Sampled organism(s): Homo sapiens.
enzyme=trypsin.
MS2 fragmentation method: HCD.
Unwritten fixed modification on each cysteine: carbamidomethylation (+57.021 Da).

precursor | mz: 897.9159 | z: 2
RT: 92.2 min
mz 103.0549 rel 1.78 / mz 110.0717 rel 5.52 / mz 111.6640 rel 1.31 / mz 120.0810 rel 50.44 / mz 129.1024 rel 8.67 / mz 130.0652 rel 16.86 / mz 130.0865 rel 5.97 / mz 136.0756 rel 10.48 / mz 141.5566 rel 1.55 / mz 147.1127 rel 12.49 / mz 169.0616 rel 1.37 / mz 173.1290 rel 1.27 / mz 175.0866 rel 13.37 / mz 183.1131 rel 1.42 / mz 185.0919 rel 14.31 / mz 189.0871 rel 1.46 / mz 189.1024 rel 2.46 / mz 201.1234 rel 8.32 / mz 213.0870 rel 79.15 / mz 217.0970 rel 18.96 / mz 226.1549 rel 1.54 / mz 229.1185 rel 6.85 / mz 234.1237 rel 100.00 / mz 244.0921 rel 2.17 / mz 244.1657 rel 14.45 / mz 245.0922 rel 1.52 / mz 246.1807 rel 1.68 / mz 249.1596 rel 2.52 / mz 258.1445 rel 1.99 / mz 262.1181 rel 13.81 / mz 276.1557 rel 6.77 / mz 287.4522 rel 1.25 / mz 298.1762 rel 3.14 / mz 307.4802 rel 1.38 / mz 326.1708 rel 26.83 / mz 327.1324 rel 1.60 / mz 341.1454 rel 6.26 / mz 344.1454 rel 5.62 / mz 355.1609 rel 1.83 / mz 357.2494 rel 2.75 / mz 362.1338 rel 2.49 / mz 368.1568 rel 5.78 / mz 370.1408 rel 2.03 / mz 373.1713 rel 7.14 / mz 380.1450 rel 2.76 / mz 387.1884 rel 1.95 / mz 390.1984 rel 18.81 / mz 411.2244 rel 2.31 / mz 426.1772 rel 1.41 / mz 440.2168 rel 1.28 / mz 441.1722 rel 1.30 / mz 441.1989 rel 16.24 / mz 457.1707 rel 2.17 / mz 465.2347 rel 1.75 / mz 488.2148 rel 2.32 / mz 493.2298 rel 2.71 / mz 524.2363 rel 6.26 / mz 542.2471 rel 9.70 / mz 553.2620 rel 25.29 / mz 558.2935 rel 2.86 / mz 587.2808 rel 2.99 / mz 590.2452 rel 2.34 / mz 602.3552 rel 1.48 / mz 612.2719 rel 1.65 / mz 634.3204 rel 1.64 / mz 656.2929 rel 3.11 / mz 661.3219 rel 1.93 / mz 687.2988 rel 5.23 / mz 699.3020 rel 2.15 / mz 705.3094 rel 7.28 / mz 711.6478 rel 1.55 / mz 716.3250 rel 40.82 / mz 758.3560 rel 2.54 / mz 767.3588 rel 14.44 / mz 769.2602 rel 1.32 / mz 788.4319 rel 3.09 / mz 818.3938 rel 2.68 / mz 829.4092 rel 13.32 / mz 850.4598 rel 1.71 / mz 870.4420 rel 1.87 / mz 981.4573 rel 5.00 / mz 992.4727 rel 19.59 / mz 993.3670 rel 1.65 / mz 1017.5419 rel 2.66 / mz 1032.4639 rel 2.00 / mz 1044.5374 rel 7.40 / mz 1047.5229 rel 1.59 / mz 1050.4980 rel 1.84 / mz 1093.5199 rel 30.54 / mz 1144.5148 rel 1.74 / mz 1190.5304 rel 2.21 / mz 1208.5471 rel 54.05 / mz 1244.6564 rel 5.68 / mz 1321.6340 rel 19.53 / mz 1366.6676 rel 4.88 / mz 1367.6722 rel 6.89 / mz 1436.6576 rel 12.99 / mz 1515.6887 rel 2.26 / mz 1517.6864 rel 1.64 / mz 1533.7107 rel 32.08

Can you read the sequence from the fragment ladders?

The precursor appears at m/z 897.9159 with charge 2+; its neutral mass is 1793.817 Da.

y series, reading in from the C-terminus, initial value water plus a proton (19.018):
y1 147.1127: +128.0949 = K
y2 276.1557: +129.0430 = E
y3 390.1984: +114.0427 = N
y4 553.2620: +163.0636 = Y
y5 716.3250: +163.0630 = Y
y6 829.4092: +113.0842 = L/I
y7 992.4727: +163.0635 = Y
y8 1093.5199: +101.0472 = T
y9 1208.5471: +115.0272 = a gap consistent with D
y10 1321.6340: +113.0869 = L/I
y11 1436.6576: +115.0236 = D
y12 1533.7107: +97.0531 = P
From the final y ion to the full peptide (MH+): 261.11 = a gap that fits F + N (order open)

Beginning at a proton (1.007), read the b ions from the N-terminus:
b2 262.1181: +261.1108 = a gap that fits F + N (order open)
b? 587.2808: +325.1627 = an unresolved gap

From these steps alone: [gap 261.1108]PDL[gap 115.0272]TYLYYNEK. Read L as L or I.

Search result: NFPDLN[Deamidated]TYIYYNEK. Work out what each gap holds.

261.1108 Da is NF, whose residues add up to 261.111.
115.0272 Da is N[Deamidated], whose residues add up to 115.027.
Calculated mass 1793.815 Da; observed 1793.817 Da.

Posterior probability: 99%
Interpreted peaks: {"immonium F": 120.08, "y1-H2O+": 129.10, "y1-NH3+": 130.09, "immonium Y": 136.08, "y1+": 147.11, "internal-PD-CO": 185.09, "internal-DL-CO": 201.12, "internal-PD": 213.09, "internal-DL": 229.12, "a2+": 234.12, "internal-NE": 244.09, "b2-NH3+": 245.09, "y2-H2O+": 258.14, "b2+": 262.12, "y2+": 276.16, "internal-PDL": 326.17, "internal-YY": 327.13, "internal-DLN[Deamidated]": 344.15, "internal-N[Deamidated]TY-H2O": 362.13, "y3-NH3+": 373.17, "internal-N[Deamidated]TY": 380.15, "y3+": 390.20, "internal-YIY": 440.22, "internal-PDLN[Deamidated]": 441.20, "b4-NH3+": 457.17, "internal-LN[Deamidated]TY": 493.23, "internal-PDLN[Deamidated]T": 542.25, "y4+": 553.26, "b5+": 587.28, "y10++": 661.32, "y5-NH3+": 699.30, "internal-PDLN[Deamidated]TY": 705.31, "y5+": 716.33, "y12-H2O++": 758.36, "y12++": 767.36, "y6+": 829.41, "y7+": 992.47, "y8+": 1093.52, "y9-H2O+": 1190.53, "y9+": 1208.55, "y10+": 1321.63, "y11+": 1436.66, "y12-H2O+": 1515.69, "y12+": 1533.71}